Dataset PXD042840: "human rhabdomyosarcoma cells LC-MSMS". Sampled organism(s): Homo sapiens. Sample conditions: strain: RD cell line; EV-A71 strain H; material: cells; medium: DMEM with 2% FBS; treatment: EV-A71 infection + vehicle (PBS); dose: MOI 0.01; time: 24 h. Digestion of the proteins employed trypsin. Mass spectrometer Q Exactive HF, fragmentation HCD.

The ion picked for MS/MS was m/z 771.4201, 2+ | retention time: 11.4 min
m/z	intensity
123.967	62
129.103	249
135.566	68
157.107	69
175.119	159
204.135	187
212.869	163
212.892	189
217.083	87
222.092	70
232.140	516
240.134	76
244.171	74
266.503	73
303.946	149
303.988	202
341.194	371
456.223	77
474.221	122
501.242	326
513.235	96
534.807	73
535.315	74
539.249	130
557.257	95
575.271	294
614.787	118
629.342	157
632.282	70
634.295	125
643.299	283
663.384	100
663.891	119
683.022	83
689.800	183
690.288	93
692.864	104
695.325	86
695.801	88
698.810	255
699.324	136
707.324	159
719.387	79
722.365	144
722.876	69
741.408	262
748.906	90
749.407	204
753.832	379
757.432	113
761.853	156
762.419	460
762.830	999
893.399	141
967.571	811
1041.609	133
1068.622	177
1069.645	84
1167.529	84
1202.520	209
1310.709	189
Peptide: SEEKTPIKKPGDGR (99%)
Modifications: none; Mass error: +3.1 ppm; Bond coverage: 8 of 13; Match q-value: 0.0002; From protein: Double-stranded RNA-binding protein Staufen homolog 1 (STAU1, O95793); Position in protein: 368-381; Observed mass: 1540.826 Da
Interpreted peaks:
| m/z | ion |
|---|---|
| 157.11 | y1-H2O |
| 175.12 | y1 |
| 217.08 | b2 |
| 232.14 | y2 |
| 474.22 | b4 |
| 501.24 | y5 |
| 534.81 | y10++ |
| 557.26 | b5-H2O |
| 575.27 | b5 |
| 629.34 | y6 |
| 663.38 | y12++ |
| 663.89 | y12++ 13C |
| 719.39 | y13-NH3++ |
| 757.43 | y7 |
| 762.42 | precursor-H2O++ |
| 967.57 | y9 |
| 1041.61 | b9 |
| 1068.62 | y10 |
| 1310.71 | b12 |